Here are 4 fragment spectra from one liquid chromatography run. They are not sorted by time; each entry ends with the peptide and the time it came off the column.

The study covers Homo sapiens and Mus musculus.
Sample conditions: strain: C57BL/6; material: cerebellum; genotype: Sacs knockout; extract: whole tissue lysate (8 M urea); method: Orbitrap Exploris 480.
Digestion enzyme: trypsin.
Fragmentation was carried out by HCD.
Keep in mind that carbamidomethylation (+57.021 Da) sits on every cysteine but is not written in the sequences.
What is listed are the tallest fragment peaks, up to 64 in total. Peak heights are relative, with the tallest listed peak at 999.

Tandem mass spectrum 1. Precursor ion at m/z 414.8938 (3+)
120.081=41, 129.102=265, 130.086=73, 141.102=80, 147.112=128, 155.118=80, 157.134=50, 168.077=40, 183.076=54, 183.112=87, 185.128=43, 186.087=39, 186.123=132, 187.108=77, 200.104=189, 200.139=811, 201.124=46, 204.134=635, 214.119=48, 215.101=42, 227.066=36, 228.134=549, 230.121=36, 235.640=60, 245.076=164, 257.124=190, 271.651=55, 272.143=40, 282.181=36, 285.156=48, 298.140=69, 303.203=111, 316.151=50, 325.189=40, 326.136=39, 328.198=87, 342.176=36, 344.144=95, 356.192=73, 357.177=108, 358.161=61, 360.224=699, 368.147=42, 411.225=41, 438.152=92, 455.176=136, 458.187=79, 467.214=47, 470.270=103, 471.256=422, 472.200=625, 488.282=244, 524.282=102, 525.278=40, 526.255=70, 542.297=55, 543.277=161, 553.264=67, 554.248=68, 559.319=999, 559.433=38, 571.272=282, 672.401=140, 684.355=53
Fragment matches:
m/z 147.112: y1 +K
m/z 204.134: y2 +G
m/z 303.203: y3 +V
m/z 360.224: y4 +G
m/z 488.282: y5 +Q
m/z 559.319: y6 +A
m/z 672.401: y7 +I
m/z 228.134: b2 +NI
m/z 357.177: b3 +E
m/z 472.200: b4 +D
m/z 571.272: b5 +V
m/z 684.355: b6 +I
m/z 129.102: y1-H2O
m/z 130.086: y1-NH3
m/z 186.123: y2-H2O
m/z 187.108: y2-NH3
m/z 471.256: y5-NH3
m/z 542.297: y6-NH3
m/z 271.651: y6-NH3++
m/z 455.176: b4-NH3
m/z 553.264: b5-H2O
m/z 554.248: b5-NH3
m/z 200.139: a2
m/z 543.277: a5
m/z 157.134: internal IA-CO
m/z 185.128: internal IA
m/z 186.087: internal QG
m/z 200.104: internal AQ
m/z 214.119: internal GVG
m/z 215.101: internal DV
m/z 227.066: internal ED-H2O
m/z 245.076: internal ED
m/z 257.124: internal AQG
m/z 285.156: internal QGV
m/z 326.136: internal EDV-H2O
m/z 342.176: internal QGVG
m/z 344.144: internal EDV
m/z 356.192: internal AQGV
m/z 358.161: internal IED
Top candidate: NIEDVIAQGVGK [99%]
RT (min): 52.9

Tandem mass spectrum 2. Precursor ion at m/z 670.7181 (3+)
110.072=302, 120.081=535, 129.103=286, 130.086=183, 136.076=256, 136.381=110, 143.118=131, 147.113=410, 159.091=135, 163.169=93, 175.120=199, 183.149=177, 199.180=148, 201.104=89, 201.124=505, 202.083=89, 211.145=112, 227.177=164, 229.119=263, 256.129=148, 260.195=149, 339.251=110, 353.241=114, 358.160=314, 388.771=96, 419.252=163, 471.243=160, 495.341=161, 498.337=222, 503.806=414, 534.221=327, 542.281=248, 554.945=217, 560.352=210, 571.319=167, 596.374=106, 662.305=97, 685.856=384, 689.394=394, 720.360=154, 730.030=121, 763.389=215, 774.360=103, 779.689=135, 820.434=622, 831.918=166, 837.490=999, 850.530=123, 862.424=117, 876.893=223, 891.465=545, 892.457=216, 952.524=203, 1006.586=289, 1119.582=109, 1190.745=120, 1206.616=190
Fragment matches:
m/z 175.120: y1 +R
m/z 689.394: y6
m/z 820.434: y7 +M
m/z 891.465: y8 +A
m/z 1119.582: y10 +DL
m/z 1206.616: y11 +S
m/z 495.341: b4
m/z 353.241: b6++ +PL
m/z 503.806: b9++ +VSD
m/z 560.352: b10++ +L
m/z 1190.745: b11 +A
Top candidate: RKPIPLVSDLAMSLVQSR [90%]
RT (min): 66.7

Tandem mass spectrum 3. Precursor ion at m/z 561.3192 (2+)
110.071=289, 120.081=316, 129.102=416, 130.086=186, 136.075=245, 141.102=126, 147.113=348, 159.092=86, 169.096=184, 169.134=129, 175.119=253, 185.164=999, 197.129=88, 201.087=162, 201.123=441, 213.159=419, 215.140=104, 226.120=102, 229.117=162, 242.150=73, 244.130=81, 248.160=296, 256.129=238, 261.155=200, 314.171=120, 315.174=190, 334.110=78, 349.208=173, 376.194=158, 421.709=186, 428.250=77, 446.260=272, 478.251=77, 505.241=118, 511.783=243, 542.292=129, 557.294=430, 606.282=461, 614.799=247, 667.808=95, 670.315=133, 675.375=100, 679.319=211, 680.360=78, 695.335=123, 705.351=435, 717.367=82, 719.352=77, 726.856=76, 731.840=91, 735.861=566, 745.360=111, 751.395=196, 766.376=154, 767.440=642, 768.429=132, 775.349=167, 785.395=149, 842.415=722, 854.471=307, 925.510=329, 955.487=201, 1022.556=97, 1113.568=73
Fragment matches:
m/z 175.119: y1 +R
m/z 557.294: y5
m/z 767.440: y7 +PL
m/z 854.471: y8 +S
m/z 925.510: y9 +A
m/z 1022.556: y10 +P
m/z 511.783: y10++
m/z 197.129: b2 +VP
m/z 169.134: a2
Top candidate: VPASPLPGLDR [99%]
RT (min): 41.8

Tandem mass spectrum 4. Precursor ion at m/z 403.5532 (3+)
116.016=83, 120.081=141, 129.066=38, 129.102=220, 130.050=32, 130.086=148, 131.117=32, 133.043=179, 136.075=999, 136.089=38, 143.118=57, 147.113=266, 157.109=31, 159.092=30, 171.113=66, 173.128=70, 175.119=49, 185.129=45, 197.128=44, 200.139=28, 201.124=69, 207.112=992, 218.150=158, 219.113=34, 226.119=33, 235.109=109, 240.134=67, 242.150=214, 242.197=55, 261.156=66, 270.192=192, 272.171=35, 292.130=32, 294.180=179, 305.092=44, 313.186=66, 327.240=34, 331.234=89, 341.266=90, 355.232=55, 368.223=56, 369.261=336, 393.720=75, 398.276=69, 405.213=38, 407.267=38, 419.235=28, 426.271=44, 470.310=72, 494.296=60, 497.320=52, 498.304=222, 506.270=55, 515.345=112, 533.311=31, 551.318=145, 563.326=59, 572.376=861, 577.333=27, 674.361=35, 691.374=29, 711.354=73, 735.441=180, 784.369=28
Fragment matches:
m/z 147.113: y1 +K
m/z 294.180: y2 +F
m/z 407.267: y3 +L
m/z 494.296: y4 +S
m/z 551.318: y5 +G
m/z 711.354: y6 +C
m/z 270.192: b2 +RL
m/z 369.261: b3 +V
m/z 498.304: b4 +E
m/z 129.102: y1-H2O
m/z 130.086: y1-NH3
m/z 533.311: y5-H2O
m/z 784.369: b7-H2O
m/z 242.197: a2
m/z 341.266: a3
m/z 470.310: a4
m/z 305.092: internal CGS
m/z 120.081: immonium F
m/z 133.043: immonium C(cam)
Top candidate: RLVECGSLFK [99%]
Further peaks fit a co-eluting peptide: AYGLALAK, charge 2, m/z 403.74; its peaks: y2 218.150, b2 235.109, b3 292.130, y3 331.234, b4 405.213, y6 572.376, y7 735.441
RT (min): 34.4